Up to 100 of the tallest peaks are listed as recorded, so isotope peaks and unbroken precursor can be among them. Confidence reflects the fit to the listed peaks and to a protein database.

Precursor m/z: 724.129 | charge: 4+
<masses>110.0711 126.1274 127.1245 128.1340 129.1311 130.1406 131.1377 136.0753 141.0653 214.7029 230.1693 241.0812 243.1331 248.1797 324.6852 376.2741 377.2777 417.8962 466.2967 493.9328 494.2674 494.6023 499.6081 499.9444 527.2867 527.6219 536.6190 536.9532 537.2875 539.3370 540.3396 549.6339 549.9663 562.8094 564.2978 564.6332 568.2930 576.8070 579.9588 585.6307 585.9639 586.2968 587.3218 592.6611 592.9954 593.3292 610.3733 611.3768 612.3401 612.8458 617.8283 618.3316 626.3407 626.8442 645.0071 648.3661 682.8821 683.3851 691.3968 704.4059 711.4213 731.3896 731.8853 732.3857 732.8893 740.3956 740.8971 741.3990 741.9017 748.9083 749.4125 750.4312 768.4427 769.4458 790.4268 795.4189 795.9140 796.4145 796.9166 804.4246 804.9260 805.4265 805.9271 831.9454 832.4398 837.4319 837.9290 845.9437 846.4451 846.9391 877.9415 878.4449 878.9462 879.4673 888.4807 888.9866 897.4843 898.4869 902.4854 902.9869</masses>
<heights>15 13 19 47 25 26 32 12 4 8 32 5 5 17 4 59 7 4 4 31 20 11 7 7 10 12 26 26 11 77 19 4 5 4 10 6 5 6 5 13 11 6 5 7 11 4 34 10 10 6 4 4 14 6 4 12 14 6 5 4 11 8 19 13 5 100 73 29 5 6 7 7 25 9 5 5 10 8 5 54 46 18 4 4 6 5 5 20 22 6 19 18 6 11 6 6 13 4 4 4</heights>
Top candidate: [TMT6plex]-RFDRYNAVIDQM[Oxidation]LEEGTAYK[TMT6plex] [99%]
Modified residues: a TMT 6/10/11-plex tag on the N-terminus, oxidation on M12 and a TMT 6/10/11-plex tag on K20 | Elemental formula: C122[13C]8H203N31[15N]2O39S | Intensity explained: 81% | Bond coverage: 13 of 19 | Neutral mass: 2892.487 Da
Fragment matches:
740.3956 → b(10)++
539.3370 → y(2)
740.8971 → b(10)++ 13C
376.2741 → y(1)
804.4246 → b(11)++
128.1340 → tag reporter
804.9260 → b(11)++ 13C
610.3733 → y(3)
131.1377 → tag reporter
230.1693 → cleaved tag
493.9328 → b(10)+++
741.3990 → b(10)++ 13C2
536.6190 → b(11)+++
536.9532 → b(11)+++ 13C
130.1406 → tag reporter
768.4427 → y(5)
129.1311 → tag reporter
494.2674 → b(10)+++ 13C
540.3396 → y(2) 13C
731.8853 → b(10)-NH3++
877.9415 → b(12)++
127.1245 → tag reporter
878.4449 → b(12)++ 13C
805.4265 → b(11)++ 13C2
626.3407 → b(8)++
682.8821 → b(9)++
585.6307 → b(12)+++
126.1274 → tag reporter
897.4843 → y(6)
732.3857 → b(10)-NH3++ 13C
136.0753 → immonium Y
648.3661 → b(3)
585.9639 → b(12)+++ 13C
711.4213 → y(4)
494.6023 → b(10)+++ 13C2
537.2875 → b(11)+++ 13C2
879.4673 → y(6)-H2O
611.3768 → y(3) 13C
795.9140 → b(11)-NH3++
769.4458 → y(5) 13C
796.4145 → b(11)-NH3++ 13C
731.3896 → b(10)-H2O++
377.2777 → y(1) 13C
750.4312 → y(5)-H2O
586.2968 → b(12)+++ 13C2
626.8442 → b(8)++ 13C
878.9462 → b(12)++ 13C2
576.8070 → b(7)++
683.3851 → b(9)++ 13C
732.8893 → b(10)-NH3++ 13C2
568.2930 → b(7)-NH3++
741.9017 → b(10)++ 13C3
795.4189 → b(11)-H2O++
796.9166 → b(11)-NH3++ 13C2
243.1331 → internal LE
898.4869 → y(6) 13C
617.8283 → b(8)-NH3++
324.6852 → b(3)++
417.8962 → b(8)+++
805.9271 → b(11)++ 13C3
618.3316 → b(8)-NH3++ 13C

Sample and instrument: The proteins had been digested by trypsin.